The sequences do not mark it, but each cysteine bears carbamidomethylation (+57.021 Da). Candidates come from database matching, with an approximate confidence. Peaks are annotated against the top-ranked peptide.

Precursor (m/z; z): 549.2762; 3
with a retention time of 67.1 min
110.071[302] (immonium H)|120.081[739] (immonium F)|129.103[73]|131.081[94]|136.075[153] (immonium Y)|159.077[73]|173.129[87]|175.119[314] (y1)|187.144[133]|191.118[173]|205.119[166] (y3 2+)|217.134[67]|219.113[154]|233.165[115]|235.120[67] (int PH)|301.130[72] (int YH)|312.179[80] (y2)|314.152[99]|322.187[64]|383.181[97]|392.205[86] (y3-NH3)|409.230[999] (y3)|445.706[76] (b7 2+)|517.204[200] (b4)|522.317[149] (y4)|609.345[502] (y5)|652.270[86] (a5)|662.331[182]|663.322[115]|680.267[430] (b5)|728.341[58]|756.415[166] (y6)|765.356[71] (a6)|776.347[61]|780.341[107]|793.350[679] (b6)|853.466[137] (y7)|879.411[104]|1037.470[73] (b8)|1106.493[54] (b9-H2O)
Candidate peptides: {"DTYHYLPFSLPHR": "99%"}
Theoretical neutral mass: 1644.8049 Da
Precursor error: +1.1 ppm
Cleavages seen: 9 of 12
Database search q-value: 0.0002
Protein match: Clusterin (CLU, P10909)
Location: 202-214
Precursor neutral mass: 1644.807 Da
Order not fixed by the main ion series: D1-H4

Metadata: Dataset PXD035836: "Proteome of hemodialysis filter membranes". The sample was taken from Homo sapiens. Conditions of this sample: material: hemodialysis membrane eluate; clinical group: end stage renal disease; treatment: hemodialysis; extract: chaotropic buffer elution; time: day 9; method: Orbitrap Exploris 480 with FAIMS. Digested with trypsin. Fragmentation used: HCD.